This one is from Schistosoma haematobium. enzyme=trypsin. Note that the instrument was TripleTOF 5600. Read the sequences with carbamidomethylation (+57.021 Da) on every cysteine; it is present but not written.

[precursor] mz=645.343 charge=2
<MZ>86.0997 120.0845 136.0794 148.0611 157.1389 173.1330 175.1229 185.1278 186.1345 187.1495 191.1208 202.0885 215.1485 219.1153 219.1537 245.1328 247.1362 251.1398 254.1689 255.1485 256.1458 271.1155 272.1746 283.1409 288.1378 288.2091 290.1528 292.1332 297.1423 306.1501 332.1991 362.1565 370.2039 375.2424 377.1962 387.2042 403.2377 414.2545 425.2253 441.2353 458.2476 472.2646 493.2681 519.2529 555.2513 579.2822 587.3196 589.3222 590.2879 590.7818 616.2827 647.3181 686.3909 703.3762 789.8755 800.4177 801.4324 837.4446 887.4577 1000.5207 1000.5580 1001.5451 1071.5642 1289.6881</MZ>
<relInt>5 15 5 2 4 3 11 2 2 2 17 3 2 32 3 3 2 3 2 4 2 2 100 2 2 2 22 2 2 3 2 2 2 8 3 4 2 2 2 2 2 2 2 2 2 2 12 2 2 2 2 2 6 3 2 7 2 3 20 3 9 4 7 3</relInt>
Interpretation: FAAISNVSLDPR, 99%
Calculated mass: 1288.6776 Da
Intensity explained: 73%
Cleavages seen: 9 of 11
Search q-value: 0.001
From protein: Ectonucleoside triphosphate diphosphohydrolase 3 (ENTPD3_1, A0A922IME3)
Protein positions: 17-28
Residues whose order the peaks leave open: F1-A2, S8-L9
Peaks accounted for: 86.0997 -> L/I immonium, 120.0845 -> F immonium, 175.1229 -> y1, 191.1208 -> a2, 219.1153 -> b2, 255.1485 -> y2-NH3, 272.1746 -> y2, 290.1528 -> b3, 375.2424 -> a4, 387.2042 -> y3, 403.2377 -> b4, 472.2646 -> b5-H2O, 587.3196 -> y5, 686.3909 -> y6, 703.3762 -> b7, 800.4177 -> y7, 887.4577 -> y8, 1000.5207 -> b10-H2O, 1000.5580 -> y9